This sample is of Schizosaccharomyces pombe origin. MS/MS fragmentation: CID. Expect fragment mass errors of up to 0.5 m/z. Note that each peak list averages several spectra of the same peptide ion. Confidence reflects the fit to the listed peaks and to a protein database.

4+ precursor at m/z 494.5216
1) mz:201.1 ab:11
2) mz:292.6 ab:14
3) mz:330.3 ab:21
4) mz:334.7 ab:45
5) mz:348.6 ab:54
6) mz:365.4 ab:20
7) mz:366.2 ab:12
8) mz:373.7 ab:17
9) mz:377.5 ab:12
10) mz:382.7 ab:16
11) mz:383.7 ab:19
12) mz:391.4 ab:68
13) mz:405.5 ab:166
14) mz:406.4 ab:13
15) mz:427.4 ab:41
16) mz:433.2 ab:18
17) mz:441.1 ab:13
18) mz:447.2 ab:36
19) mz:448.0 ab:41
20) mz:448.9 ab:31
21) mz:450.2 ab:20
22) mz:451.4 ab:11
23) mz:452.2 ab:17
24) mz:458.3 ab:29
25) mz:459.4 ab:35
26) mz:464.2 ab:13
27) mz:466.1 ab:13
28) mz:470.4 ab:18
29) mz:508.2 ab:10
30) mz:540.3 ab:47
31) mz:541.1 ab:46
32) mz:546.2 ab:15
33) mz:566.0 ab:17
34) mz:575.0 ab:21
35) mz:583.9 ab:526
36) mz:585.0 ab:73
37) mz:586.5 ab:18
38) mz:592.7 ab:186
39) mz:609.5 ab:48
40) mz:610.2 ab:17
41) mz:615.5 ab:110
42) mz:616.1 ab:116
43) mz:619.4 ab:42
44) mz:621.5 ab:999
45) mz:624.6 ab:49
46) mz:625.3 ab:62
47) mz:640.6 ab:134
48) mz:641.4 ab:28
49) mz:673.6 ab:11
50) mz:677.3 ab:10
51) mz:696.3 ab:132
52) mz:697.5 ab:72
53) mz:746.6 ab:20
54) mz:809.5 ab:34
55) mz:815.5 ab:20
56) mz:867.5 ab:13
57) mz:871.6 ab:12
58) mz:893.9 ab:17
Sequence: ISRPELLSSVFHDFLSK [99%]
Modified residues: none
Monoisotopic mass: 1974.0575 Da
Share of listed intensity explained: 64%
Protein match: Serine/threonine-protein kinase shk1/pak1 (shk1, P50527)
Peak identities:
ion	m/z
y5	609.5
y7++	447.2
y10++	583.9
y11++	640.6
y15+++	592.7
y16+++	621.5
b6	696.3
b7	809.5
b7++	405.5
b11++	615.5
y3-NH3	330.3